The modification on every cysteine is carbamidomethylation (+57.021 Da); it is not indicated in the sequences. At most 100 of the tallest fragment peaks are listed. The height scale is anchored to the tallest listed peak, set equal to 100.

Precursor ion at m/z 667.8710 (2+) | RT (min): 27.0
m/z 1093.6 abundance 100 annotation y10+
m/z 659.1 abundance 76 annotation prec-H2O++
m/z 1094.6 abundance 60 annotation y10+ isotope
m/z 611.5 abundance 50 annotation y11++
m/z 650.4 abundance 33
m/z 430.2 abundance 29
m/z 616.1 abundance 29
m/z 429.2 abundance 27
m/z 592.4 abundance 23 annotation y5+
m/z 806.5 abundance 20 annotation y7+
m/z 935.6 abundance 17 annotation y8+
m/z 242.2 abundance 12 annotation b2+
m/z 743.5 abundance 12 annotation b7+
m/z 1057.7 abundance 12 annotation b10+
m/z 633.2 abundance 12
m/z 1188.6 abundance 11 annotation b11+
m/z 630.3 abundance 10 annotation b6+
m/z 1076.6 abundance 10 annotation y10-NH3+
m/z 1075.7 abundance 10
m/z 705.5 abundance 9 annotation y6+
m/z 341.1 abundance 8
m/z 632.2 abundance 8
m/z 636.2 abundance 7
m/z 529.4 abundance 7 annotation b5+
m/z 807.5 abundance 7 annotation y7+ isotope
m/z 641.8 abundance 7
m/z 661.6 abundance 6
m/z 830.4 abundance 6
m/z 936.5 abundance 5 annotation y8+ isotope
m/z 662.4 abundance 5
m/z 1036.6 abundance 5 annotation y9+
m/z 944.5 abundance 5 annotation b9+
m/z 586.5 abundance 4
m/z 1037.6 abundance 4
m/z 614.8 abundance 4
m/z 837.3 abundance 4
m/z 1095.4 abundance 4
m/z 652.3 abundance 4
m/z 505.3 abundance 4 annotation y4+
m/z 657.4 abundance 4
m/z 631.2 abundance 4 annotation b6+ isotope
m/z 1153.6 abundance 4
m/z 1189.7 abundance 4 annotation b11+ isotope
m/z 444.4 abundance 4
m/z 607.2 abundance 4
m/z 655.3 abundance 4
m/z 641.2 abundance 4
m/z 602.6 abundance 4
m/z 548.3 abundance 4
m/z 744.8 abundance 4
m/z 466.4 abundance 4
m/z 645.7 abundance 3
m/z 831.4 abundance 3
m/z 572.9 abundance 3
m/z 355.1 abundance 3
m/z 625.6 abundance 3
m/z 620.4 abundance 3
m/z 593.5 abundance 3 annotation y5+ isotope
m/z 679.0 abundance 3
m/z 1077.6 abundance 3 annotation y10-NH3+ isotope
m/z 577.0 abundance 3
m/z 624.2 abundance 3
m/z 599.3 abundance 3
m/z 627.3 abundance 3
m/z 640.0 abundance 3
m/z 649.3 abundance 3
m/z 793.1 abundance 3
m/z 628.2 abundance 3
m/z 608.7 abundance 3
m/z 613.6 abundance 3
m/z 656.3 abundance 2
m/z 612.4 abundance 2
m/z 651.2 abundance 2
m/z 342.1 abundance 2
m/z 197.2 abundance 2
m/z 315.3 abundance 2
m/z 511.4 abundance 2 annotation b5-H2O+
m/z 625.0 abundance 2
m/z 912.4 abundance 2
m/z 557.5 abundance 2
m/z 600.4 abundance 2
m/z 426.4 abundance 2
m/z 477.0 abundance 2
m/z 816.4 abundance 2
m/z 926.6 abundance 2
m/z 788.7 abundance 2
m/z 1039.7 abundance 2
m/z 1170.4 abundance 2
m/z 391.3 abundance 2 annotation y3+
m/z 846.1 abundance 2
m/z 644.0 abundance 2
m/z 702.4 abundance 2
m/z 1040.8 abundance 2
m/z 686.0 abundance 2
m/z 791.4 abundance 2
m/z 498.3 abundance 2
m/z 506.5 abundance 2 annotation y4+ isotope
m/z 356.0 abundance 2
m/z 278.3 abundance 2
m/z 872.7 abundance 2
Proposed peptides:
1. LKGTETLSNLMK: 0.99
PTMs: none; Calculated monoisotopic mass: 1333.7275 Da; Precursor mass error: -0.1 ppm; Share of listed intensity explained: 57%; Bond coverage: 11 of 11; Protein's organism: Eubacterium limosum; Neutral mass: 1333.727 Da; Order not shown by the fragments: none

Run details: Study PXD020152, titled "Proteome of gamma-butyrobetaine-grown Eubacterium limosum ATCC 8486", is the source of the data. Taxonomy: Eubacterium limosum. Protein cleavage by trypsin. The spectra were recorded on Orbitrap Fusion. Fragments were measured at unit resolution, so match them within 0.5 m/z.